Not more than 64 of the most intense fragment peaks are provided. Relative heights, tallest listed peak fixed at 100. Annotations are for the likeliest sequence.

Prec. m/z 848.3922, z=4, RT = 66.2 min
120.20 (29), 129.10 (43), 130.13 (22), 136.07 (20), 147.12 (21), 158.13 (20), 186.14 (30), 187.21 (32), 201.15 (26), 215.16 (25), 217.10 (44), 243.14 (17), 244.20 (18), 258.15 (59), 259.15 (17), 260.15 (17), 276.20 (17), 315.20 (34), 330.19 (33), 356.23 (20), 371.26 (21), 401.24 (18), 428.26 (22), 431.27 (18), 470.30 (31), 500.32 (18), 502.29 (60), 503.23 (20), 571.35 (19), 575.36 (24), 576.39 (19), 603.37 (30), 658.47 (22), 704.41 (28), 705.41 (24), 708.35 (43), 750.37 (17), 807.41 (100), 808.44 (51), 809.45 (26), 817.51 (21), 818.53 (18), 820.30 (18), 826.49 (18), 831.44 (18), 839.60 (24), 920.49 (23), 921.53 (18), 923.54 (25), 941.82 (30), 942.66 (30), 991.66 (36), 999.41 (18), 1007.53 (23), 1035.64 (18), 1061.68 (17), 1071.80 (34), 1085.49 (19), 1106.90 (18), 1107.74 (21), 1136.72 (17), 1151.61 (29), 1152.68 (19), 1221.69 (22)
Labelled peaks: 120.20 (Imm-F), 129.10 (y1-H2O+), 147.12 (y1+), 158.13 (a2+), 186.14 (b2+), 258.15 (y2-H2O+), 276.20 (y2+), 315.20 (b3+), 428.26 (b4+), 502.29 (y4+), 503.23 (y4+ isotope), 603.37 (y5+), 750.37 (y6+), 807.41 (y7+), 808.44 (y7+ isotope), 826.49 (b15-H2O++), 920.49 (y8+), 1007.53 (b18++), 1136.72 (y10+)
Ranked matches: {"[Carbamidomethyl]-GAEIAEGIDDVEEFHNTEVAADTLGFTPEEK": 0.50, "GAEIAEGIDDVEEFH[Carbamidomethyl]NTEVAADTLGFTPEEK": 0.10, "anything else": 0.40}
The fragments leave the site open.
Observed mass: 3389.540 Da

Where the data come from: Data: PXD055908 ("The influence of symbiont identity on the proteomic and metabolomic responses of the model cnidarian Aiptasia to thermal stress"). The biological source of the sample is Exaiptasia diaphana. The sample: material: host tissue fraction (symbionts removed). Digestion: trypsin. Which instrument and fragmentation? Orbitrap Fusion Lumos and HCD. Fragment m/z values are accurate only to about 0.5.